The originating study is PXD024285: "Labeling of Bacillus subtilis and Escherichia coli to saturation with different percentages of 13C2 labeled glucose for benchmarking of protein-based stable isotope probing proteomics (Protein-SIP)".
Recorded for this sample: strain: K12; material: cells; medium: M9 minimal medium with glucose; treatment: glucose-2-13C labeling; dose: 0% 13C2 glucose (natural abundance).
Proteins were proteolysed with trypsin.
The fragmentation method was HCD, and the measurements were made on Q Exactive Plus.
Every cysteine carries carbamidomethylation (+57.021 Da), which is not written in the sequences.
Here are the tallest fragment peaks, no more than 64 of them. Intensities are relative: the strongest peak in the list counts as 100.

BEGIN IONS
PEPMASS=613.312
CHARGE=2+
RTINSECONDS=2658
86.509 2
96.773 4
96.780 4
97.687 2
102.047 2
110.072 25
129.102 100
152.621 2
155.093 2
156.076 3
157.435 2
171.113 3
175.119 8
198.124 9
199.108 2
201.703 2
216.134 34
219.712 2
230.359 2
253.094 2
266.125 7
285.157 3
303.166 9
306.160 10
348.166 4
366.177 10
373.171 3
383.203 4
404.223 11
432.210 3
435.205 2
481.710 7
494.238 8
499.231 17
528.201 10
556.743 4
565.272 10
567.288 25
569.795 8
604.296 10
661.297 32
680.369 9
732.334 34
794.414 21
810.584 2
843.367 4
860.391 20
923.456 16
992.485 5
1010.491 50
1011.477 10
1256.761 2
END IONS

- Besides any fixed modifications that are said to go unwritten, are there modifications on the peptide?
  No reportable modification.

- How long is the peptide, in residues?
  The peptide is 11 residues long.

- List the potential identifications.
  SKSENLYSAAR
Match probability: 0.99

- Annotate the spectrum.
  y1+ 175.119; b2-H2O+ 198.124; b2-NH3+ 199.108; b2+ 216.134; b3-H2O+ 285.157; b3+ 303.166; y4+ 404.223; b4+ 432.210; y5+ 567.288; y10++ 569.795; y6+ 680.369; y7+ 794.414; y8+ 923.456; y9-H2O+ 992.485; y9+ 1010.491
Likely co-fragmented peptide: LDHQAPEEMR/2 at m/z 613.29, with y2+ 306.160; b3+ 366.177; y3+ 435.205; b4+ 494.238; b5+ 565.272; y5+ 661.297; y6+ 732.334; y7+ 860.391